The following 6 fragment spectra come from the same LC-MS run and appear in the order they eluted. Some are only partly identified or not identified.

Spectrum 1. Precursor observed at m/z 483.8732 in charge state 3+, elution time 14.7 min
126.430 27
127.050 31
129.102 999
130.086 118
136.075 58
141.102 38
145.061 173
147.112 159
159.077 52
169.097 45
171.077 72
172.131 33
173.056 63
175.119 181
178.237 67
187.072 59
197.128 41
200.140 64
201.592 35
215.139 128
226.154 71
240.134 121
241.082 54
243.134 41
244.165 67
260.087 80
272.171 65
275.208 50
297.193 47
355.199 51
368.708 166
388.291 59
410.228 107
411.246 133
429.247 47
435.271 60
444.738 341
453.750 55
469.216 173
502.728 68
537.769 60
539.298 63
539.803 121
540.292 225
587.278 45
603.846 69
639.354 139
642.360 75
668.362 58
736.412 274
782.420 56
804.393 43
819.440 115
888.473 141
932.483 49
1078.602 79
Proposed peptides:
1. SGDGEST[Phospho]PVEHVR, probability 95%
Modifications: phosphorylation on T7
Bonds covered: 8 of 12
Measured neutral mass: 1448.598 Da
Peak identities: y(1) at 175.119 | y(3) at 411.246 | y(4) at 540.292 | y(5) at 639.354 | y(6) at 736.412 | y(6)^2+ at 368.708 | y(8)^2+ at 502.728 | b(2) at 145.061 | b(3) at 260.087 | y(7)-H3PO4 at 819.440 | y(7)-H3PO4^2+ at 410.228 | b(2)-H2O at 127.050

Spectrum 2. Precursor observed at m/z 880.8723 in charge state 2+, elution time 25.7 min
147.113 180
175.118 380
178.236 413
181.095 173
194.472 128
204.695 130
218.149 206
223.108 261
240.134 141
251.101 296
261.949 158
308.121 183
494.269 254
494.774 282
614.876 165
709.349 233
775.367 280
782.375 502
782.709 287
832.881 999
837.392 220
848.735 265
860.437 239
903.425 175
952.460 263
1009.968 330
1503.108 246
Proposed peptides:
1. SYGSQPNS[Phospho]PTSEDLAK, probability 75%
2. SYGS[Phospho]QPNSPTSEDLAK, probability 15%
The fragments leave the site open.
Measured neutral mass: 1759.730 Da
Peak identities for the first candidate: y(1) at 147.113 | y(2) at 218.149 | y(8) at 860.437 | b(2) at 251.101 | b(3) at 308.121 | a(2) at 223.108

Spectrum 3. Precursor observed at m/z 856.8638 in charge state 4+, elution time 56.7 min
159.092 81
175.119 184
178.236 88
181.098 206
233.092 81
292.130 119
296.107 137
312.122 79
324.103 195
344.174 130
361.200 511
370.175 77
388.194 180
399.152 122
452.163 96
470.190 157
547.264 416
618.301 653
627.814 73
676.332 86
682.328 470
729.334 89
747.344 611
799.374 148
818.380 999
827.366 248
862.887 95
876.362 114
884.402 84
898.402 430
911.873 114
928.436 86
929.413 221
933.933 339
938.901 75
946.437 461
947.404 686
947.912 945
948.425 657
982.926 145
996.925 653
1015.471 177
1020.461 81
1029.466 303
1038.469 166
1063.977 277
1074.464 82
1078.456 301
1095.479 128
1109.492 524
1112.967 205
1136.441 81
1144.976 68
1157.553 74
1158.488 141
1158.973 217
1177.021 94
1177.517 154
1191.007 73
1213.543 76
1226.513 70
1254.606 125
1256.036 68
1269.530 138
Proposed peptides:
1. SGSRPQS[Phospho]PSGDAESRGDAAVYC[Carbamidomethyl]YQAEAGEWR, probability 95%
Modifications: phosphorylation on S7 and carbamidomethylation on C22
Bonds covered: 15 of 30
Measured neutral mass: 3423.426 Da
Peak identities: y(1) at 175.119 | y(2) at 361.200 | y(4) at 547.264 | y(5) at 618.301 | y(6) at 747.344 | y(7) at 818.380 | y(8) at 946.437 | y(9) at 1109.492 | y(10) at 1269.530 | b(4) at 388.194 | b(11) at 1136.441 | b(17)^2+ at 876.362 | b(18)^2+ at 911.873 | b(19)^2+ at 947.404 | b(20)^2+ at 996.925 | b(21)^2+ at 1078.456 | b(22)^2+ at 1158.488 | y(2)-NH3 at 344.174 | y(6)-H2O at 729.334 | y(8)-H2O at 928.436 | y(8)-NH3 at 929.413 | b(7)-H3PO4 at 682.328 | b(11)-H3PO4 at 1038.469 | b(17)-H3PO4^2+ at 827.366 | b(18)-H3PO4^2+ at 862.887 | b(19)-H3PO4^2+ at 898.402 | b(21)-H3PO4^2+ at 1029.466 | b(23)-H3PO4^2+ at 1191.007 | internal YQ at 292.130 | internal YC[Carbamidomethyl]-CO at 296.107 | internal YC[Carbamidomethyl] at 324.103 | internal C[Carbamidomethyl]YQ at 452.163 | imm(W) at 159.092 | b(19)^2+ 13C at 947.912

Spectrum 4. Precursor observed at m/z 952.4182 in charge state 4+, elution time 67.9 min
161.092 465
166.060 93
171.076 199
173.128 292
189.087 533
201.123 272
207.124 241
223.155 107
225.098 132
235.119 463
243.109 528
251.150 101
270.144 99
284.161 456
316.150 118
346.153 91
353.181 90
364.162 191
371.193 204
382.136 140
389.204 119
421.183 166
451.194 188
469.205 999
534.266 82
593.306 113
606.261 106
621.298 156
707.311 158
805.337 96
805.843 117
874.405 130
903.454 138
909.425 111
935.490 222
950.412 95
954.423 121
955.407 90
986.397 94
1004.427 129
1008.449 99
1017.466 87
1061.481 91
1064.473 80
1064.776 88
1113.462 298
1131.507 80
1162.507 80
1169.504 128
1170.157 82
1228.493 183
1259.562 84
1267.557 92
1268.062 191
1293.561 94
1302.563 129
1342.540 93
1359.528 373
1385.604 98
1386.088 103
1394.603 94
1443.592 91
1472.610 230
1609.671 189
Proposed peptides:
1. TSLSLDAPHPSS[Phospho]PNSDNVGQLHIMDYNETHPEHS, probability 65%
2. TSLSLDAPHPS[Phospho]SPNSDNVGQLHIMDYNETHPEHS, probability 15%
3. another sequence or form, probability 20%
The fragments leave the site open.
Measured neutral mass: 3805.644 Da
Peak identities for the first candidate: y(2) at 243.109 | y(4) at 469.205 | y(5) at 606.261 | y(6) at 707.311 | y(9) at 1113.462 | y(10) at 1228.493 | y(11) at 1359.528 | y(12) at 1472.610 | y(13) at 1609.671 | y(13)^2+ at 805.337 | y(16)^2+ at 954.423 | y(22)^2+ at 1267.557 | b(2) at 189.087 | b(4) at 389.204 | y(2)-H2O at 225.098 | y(4)-H2O at 451.194 | y(23)-NH3^2+ at 1342.540 | b(2)-H2O at 171.076 | b(3)-H2O at 284.161 | b(4)-H2O at 371.193 | a(2) at 161.092 | internal SL-CO at 173.128 | internal SL at 201.123 | internal PH-CO at 207.124 | internal LH-CO at 223.155 | internal PH at 235.119 | internal LH at 251.150 | internal SLD at 316.150 | internal HPE-H2O at 346.153 | internal HPE at 364.162 | internal DAPH at 421.183 | y(13)^2+ 13C at 805.843 | y(22)^2+ 13C at 1268.062

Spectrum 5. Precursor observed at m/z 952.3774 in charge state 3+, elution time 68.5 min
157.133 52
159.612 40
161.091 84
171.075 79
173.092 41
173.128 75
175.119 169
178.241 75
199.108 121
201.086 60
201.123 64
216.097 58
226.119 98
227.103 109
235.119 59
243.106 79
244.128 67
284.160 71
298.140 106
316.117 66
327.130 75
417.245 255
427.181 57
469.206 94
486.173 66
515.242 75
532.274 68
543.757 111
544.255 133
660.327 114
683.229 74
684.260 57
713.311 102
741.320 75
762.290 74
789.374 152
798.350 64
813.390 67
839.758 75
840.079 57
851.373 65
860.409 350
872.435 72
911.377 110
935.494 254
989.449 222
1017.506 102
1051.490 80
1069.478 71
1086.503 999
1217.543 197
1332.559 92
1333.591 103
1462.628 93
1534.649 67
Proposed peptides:
1. QSMS[Phospho]SQS[Phospho]LDKAAEDMPEAEQDLER, probability 25%
2. QSMSS[Phospho]QS[Phospho]LDKAAEDMPEAEQDLER, probability 25%
3. QSMS[Phospho]S[Phospho]QSLDKAAEDMPEAEQDLER, probability 25%
4. another sequence or form, probability 25%
The fragments leave the site open.
Measured neutral mass: 2854.110 Da
Peak identities for the first candidate: y(1) at 175.119 | y(3) at 417.245 | y(4) at 532.274 | y(5) at 660.327 | y(6) at 789.374 | y(7) at 860.409 | y(8) at 989.449 | y(9) at 1086.503 | y(9)^2+ at 543.757 | y(10) at 1217.543 | b(2) at 216.097 | y(4)-NH3 at 515.242 | y(9)-NH3 at 1069.478 | internal AE-CO at 173.092 | internal PE-CO at 199.108 | internal AE at 201.086 | internal PE at 227.103 | internal DK at 244.128 | internal PEA at 298.140 | internal PEAE at 427.181 | y(9)^2+ 13C at 544.255

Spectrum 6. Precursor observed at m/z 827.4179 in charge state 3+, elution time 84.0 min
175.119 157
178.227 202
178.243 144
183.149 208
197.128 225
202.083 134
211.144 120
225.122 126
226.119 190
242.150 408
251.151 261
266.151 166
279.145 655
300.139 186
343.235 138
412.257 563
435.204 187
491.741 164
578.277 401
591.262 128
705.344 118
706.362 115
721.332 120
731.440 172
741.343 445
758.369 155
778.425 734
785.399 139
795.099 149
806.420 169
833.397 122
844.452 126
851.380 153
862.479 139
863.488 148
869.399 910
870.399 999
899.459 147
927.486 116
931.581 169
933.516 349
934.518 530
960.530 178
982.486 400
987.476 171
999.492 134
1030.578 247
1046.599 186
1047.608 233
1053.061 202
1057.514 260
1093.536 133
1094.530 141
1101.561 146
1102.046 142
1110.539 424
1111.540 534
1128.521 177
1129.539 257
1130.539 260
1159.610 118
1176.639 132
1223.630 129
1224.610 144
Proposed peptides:
1. HISKC[Carbamidomethyl]DQLESSFTKKPSLC[Carbamidomethyl]SK, probability 90%
Modifications: carbamidomethylation on C5 and carbamidomethylation on C19
Bonds covered: 6 of 20
Measured neutral mass: 2479.232 Da
Peak identities: y(14)^2+ at 806.420 | b(2) at 251.151 | b(6) at 741.343 | b(7) at 869.399 | b(7)^2+ at 435.204 | b(8) at 982.486 | b(8)^2+ at 491.741 | b(9) at 1111.540 | b(17)^2+ at 987.476 | y(9)-H2O at 1030.578 | y(17)-NH3^2+ at 999.492 | b(7)-H2O at 851.380 | b(9)-H2O at 1093.536 | b(10)-NH3^2+ at 591.262 | b(7) 13C at 870.399 | b(9)-H2O 13C at 1094.530

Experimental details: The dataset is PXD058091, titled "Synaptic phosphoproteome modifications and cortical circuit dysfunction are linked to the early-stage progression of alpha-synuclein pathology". Origin (species): Mus musculus. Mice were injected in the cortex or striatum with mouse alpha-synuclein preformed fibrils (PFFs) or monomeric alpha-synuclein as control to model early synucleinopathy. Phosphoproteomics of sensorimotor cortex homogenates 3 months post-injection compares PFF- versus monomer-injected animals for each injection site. The sample: strain: C57; material: sensorimotor cortex homogenate; treatment: alpha-synuclein preformed fibrils; time: 3 months post-injection; extract: phosphopeptide enrichment (PolyMAC). Cleaved with trypsin. Spectra were acquired by HCD fragmentation; the instrument was Orbitrap Fusion Lumos.